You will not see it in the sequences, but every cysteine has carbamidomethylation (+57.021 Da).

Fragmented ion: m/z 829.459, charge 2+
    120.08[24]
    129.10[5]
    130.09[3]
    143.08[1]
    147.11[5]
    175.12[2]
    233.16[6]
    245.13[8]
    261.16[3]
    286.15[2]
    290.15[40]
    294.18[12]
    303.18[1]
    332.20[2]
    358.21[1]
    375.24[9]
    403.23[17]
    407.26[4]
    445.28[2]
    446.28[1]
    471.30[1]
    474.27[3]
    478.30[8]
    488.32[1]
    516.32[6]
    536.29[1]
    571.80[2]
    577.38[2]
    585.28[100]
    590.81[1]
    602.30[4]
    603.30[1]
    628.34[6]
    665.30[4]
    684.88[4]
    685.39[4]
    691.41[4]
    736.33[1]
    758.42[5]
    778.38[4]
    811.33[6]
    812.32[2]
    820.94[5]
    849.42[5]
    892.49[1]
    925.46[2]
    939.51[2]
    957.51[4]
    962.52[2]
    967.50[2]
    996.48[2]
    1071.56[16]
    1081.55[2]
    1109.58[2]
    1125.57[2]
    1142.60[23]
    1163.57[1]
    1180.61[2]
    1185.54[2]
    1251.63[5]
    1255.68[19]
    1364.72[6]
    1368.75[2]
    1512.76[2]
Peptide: AAFILANEHNVALFK, probability 0.99
Chemical formula: C78H120N20O20
Monoisotopic mass: 1656.8988 Da
Intensity explained: 62%
Protein match: Importin-5 (IPO5, O00410)
Location: 198-212
Precursor neutral mass: 1656.903 Da
Order not fixed by the main ion series: E8-H9
Peak identities: [(120.08, "immonium F"), (129.10, "y1-H2O"), (130.09, "y1-NH3"), (143.08, "b2"), (147.11, "y1"), (233.16, "internal FI-CO"), (261.16, "internal FI"), (290.15, "b3"), (294.18, "y2"), (332.20, "internal AFI"), (375.24, "a4"), (403.23, "b4"), (407.26, "y3"), (445.28, "internal AFIL"), (478.30, "y4"), (488.32, "a5"), (516.32, "b5"), (536.29, "y9²⁺"), (571.80, "y10²⁺"), (577.38, "y5"), (590.81, "b11²⁺"), (628.34, "y11²⁺"), (684.88, "y12²⁺"), (685.39, "y12²⁺+i"), (691.41, "y6"), (758.42, "y13²⁺"), (820.94, "prec-NH3²⁺"), (939.51, "y8-H2O"), (957.51, "y8"), (967.50, "b9"), (1071.56, "y9"), (1081.55, "b10"), (1125.57, "y10-NH3"), (1142.60, "y10"), (1163.57, "b11-NH3"), (1180.61, "b11"), (1251.63, "b12"), (1255.68, "y11"), (1364.72, "b13"), (1368.75, "y12")]

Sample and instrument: This sample is of Homo sapiens origin. Which fragmentation method? HCD.